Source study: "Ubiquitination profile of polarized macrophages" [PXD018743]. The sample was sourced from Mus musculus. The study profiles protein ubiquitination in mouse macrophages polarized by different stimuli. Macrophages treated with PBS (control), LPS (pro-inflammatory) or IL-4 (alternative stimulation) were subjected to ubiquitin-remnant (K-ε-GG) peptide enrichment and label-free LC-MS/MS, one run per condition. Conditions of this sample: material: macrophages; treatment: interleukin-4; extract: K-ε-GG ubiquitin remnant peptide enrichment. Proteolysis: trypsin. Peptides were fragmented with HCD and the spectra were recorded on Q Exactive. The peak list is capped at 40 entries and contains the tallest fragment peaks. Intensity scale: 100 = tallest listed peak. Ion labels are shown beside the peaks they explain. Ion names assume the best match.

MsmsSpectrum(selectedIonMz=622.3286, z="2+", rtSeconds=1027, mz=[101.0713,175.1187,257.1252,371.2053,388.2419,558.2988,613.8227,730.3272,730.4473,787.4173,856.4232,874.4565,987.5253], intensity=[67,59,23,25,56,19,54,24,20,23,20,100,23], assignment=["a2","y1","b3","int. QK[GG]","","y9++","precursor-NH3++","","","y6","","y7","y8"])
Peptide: GAQLSGGQK[GG]QR
Conf.: high, 99%
Close rivals: none found
Modified residues: a diglycine remnant of ubiquitin on K9
Formula: C49H86N20O18
Mass error: -0.2 ppm
Explained intensity: 77%
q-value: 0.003
Observed mass: 1242.643 Da